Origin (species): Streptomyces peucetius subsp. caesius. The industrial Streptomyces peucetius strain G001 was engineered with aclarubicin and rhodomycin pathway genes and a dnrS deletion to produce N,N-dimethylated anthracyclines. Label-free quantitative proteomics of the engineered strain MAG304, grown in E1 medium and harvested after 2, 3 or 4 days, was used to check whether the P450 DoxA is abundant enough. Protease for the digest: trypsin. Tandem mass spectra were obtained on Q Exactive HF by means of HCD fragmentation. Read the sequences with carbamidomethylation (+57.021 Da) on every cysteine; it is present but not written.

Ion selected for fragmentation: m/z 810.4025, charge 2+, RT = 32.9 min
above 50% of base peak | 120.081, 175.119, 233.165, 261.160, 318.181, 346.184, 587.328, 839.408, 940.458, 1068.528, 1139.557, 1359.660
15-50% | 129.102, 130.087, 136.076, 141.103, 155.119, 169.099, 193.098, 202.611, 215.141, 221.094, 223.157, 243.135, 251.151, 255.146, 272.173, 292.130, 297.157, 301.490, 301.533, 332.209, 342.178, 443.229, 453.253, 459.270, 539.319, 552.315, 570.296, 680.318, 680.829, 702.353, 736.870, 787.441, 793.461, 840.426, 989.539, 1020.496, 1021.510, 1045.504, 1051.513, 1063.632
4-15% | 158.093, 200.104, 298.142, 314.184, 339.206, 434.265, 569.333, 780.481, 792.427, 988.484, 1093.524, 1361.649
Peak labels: [(175.119, "y1 +R"), (346.184, "y3 +GN"), (459.270, "y4 +I"), (587.328, "y5 +Q"), (702.353, "y6 +D"), (839.408, "y7 +H"), (940.458, "y8 +T"), (1068.528, "y9 +Q"), (1139.557, "y10 +A"), (1359.660, "y12 +GY"), (680.318, "y12++"), (736.870, "y13++ +L"), (261.160, "b2 +FL"), (318.181, "b3 +G"), (158.093, "y1-NH3"), (570.296, "y5-NH3"), (233.165, "a2"), (193.098, "internal-GY-CO"), (200.104, "internal-AQ"), (221.094, "internal-GY"), (292.130, "internal-GYA"), (120.081, "Imm-F"), (136.076, "Imm-Y")]
Rank 1: FLGYAQTHDQIGNR
Conf.: almost certain, 99%
Other candidates: -
PTMs: none
Molecular formula: C71H106N22O22
Calculated mass: 1618.7852 Da
Share of listed intensity explained: 56%
Backbone bonds with an ion: 12 of 13
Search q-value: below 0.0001
Stretches of unproven order: G12-N13